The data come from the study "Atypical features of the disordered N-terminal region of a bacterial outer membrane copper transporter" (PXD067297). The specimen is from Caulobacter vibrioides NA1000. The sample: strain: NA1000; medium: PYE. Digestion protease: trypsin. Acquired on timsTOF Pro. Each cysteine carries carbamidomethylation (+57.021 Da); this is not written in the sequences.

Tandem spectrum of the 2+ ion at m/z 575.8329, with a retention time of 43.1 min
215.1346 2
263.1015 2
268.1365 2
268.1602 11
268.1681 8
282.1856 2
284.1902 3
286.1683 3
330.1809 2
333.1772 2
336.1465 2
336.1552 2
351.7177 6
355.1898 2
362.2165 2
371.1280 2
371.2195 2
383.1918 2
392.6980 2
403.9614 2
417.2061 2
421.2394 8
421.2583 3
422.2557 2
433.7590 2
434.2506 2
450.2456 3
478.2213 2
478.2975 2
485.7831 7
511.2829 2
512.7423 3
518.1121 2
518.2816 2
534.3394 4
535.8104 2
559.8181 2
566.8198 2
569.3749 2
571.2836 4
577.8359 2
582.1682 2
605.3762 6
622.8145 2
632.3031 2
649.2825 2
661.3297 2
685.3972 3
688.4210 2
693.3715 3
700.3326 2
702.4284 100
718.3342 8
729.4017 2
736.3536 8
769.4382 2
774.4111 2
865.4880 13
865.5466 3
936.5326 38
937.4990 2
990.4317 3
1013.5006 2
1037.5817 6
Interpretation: LTAYPAIVFR (confidence 99%)
PTMs: none; Precursor mass error: -2.9 ppm; Bonds covered: 7 of 9; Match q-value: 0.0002; Peptide ends: one end was not made by the enzyme; Order not shown by the fragments: V8-R10
Assignments:
ion	m/z
y6	702.4284
y8	936.5326
y7	865.4880
b3-H2O	268.1681
y5	605.3762
y6 2+	351.7177
y9	1037.5817
y4	534.3394
y3	421.2583
y6-NH3	685.3972
precursor-H2O 2+	566.8198
internal TAY	336.1552